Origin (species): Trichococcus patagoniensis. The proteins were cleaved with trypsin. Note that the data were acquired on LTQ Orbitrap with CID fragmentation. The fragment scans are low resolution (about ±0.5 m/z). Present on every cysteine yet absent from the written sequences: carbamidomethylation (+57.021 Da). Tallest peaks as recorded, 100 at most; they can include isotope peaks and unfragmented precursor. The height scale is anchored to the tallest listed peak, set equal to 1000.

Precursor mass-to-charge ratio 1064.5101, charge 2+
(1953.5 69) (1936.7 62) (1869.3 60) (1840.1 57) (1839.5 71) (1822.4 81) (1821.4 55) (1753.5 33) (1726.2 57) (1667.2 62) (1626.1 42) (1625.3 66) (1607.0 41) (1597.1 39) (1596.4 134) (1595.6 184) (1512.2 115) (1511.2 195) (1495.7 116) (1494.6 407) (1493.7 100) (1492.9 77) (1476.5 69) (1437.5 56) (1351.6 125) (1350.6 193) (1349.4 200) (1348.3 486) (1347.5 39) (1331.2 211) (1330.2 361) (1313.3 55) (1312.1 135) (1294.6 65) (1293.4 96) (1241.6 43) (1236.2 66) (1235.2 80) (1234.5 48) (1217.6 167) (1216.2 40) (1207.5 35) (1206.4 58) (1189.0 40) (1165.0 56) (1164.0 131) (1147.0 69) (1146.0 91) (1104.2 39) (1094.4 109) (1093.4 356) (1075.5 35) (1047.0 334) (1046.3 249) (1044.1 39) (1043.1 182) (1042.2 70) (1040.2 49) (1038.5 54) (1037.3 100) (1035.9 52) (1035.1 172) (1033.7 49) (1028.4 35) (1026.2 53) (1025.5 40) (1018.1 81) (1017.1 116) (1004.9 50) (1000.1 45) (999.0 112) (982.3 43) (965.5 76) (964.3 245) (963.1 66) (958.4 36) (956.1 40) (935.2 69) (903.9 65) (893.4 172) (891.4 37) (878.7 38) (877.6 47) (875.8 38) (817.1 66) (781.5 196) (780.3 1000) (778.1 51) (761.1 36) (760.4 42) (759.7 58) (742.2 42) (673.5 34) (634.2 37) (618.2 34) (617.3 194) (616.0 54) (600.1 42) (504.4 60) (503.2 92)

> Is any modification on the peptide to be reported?
No, none.

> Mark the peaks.
503.2 y4
600.1 y5-NH3
616.0 b6-H2O
617.3 y5
618.2 y5 isotope
634.2 b6
778.1 b8
780.3 y6
781.5 y6 isotope
817.1 b9-H2O
893.4 y7
964.3 y8
965.5 y8 isotope
999.0 y19++
1017.1 b11-H2O
1018.1 b11-H2O isotope
1035.1 b11
1075.5 y9-H2O
1093.4 y9
1094.4 y9 isotope
1206.4 y10
1207.5 y10 isotope
1293.4 y11
1348.3 b14
1349.4 b14 isotope
1350.6 y12
1351.6 y12 isotope
1437.5 y13
1476.5 y14-H2O
1494.6 y14
1495.7 y14 isotope
1595.6 y15
1596.4 y15 isotope
1936.7 b19-NH3

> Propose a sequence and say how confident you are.
* MQDSATGSGSIEAIYNTINR (confidence 99%)

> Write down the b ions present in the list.
b6, b8, b11 and b14.